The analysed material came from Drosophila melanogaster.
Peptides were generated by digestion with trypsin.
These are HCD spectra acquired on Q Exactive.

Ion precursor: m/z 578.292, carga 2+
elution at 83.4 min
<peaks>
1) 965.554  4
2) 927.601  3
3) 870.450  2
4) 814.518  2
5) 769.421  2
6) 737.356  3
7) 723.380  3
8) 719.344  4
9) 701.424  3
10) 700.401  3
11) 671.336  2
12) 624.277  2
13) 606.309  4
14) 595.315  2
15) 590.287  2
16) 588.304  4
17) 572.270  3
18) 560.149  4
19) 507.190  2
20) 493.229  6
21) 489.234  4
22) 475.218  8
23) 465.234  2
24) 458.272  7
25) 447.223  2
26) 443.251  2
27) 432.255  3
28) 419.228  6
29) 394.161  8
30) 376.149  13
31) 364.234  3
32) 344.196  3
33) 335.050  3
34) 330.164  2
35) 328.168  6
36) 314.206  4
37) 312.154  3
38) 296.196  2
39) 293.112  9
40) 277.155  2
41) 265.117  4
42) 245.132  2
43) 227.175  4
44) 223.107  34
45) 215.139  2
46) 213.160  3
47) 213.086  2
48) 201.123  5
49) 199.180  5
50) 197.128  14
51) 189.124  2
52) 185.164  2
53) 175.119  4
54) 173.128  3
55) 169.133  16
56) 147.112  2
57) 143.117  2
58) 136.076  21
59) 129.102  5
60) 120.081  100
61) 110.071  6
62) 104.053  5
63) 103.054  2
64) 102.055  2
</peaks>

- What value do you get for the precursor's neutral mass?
  Evaluating 2 × (m/z − 1.00728) gives 1154.569 Da.

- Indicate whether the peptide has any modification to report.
  Nope.

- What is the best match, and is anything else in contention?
  #1 YETVIMPVFG, confident, 99%

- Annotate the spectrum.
  120.081: immonium F | 223.107: y2+ | 136.076: immonium Y | 169.133: int(PV-CO) | 197.128: int(PV) | 376.149: b3-H2O+ | 293.112: b2+ | 394.161: b3+ | 475.218: b4-H2O+ | 419.228: y4+ | 328.168: int(MPV) | 493.229: b4+ | 104.053: immonium M | 201.123: int(TV) | 588.304: b5-H2O+ | 265.117: a2+ | 314.206: int(TVI) | 606.309: b5+ | 719.344: b6-H2O+ | 344.196: int(PVF) | 312.154: int(ETV-H2O) | 737.356: b6+ | 173.128: int(TV-CO) | 213.160: int(VI) | 102.055: immonium E | 330.164: int(ETV) | 185.164: int(VI-CO) | 245.132: int(IM) | 443.251: int(ETVI) | 296.196: int(TVI-H2O) | 465.234: a4+

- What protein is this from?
  FACT complex subunit spt16 (dre4, Q8IRG6), residues 541 to 550.

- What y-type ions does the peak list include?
  y2 and y4.

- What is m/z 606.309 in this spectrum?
  You are looking at b5+ at m/z 606.309, which corresponds to the first 5 residues (YETVI), charge 1+.

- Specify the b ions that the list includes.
  b2, b3, b4, b5 and b6.